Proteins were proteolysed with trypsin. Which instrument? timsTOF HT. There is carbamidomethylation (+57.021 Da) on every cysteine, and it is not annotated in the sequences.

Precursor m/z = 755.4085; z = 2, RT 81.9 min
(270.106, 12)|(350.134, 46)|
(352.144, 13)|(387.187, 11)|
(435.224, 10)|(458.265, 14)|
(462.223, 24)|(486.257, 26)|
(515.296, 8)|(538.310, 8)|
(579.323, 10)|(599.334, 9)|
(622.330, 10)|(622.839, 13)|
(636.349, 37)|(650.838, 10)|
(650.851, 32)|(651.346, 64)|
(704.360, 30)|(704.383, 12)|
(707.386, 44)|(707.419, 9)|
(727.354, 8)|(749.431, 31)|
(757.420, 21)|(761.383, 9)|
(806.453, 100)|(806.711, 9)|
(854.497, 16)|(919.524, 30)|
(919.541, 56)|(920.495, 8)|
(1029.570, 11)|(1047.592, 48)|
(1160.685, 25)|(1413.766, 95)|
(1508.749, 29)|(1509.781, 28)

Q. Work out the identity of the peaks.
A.
mz,ion
350.134,b3
579.323,y4
636.349,y5
704.360,b6
749.431,y6
761.383,b7
806.453,y7
919.541,y8
1047.592,y9
1160.685,y10

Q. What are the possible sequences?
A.
* DAYIQLGLGYLQR [confident]